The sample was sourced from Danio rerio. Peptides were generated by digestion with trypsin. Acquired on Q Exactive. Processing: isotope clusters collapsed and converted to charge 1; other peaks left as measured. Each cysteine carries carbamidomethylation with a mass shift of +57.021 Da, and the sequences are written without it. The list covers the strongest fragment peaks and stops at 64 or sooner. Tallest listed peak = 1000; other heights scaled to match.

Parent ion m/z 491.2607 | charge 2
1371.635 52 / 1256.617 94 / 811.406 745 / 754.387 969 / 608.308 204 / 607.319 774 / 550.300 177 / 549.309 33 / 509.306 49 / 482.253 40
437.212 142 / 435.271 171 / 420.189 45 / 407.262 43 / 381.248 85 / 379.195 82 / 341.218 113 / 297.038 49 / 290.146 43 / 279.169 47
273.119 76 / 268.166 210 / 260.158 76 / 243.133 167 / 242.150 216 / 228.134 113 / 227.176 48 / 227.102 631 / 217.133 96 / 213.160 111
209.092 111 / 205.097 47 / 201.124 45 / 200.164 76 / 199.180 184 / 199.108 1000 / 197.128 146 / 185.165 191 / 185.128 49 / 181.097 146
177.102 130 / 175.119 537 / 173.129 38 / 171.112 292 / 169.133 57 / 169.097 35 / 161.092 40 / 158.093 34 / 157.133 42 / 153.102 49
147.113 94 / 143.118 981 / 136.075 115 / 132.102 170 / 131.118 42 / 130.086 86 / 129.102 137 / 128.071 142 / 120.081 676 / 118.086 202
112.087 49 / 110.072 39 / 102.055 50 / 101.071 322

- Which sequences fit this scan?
  GIGFGDIFR
Probability correct: 0.99

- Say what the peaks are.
  y1 at 175.119, y3 at 435.271, y4 at 550.300, y5 at 607.319, y6 at 754.387, y7 at 811.406, b2 at 171.112, b3 at 228.134, y1-NH3 at 158.093, b2-H2O at 153.102, a2 at 143.118, precursor-H2O^2+ at 482.253, int GF-CO at 177.102, int GF at 205.097, imm. R-NH3 at 112.087, imm. F at 120.081

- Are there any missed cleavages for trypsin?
  It has none.

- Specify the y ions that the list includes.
  y1, y3, y4, y5, y6 and y7.

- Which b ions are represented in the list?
  b2 and b3.

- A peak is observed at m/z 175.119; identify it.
  That peak, m/z 175.119, is y1: the last residue (R), charge 1+.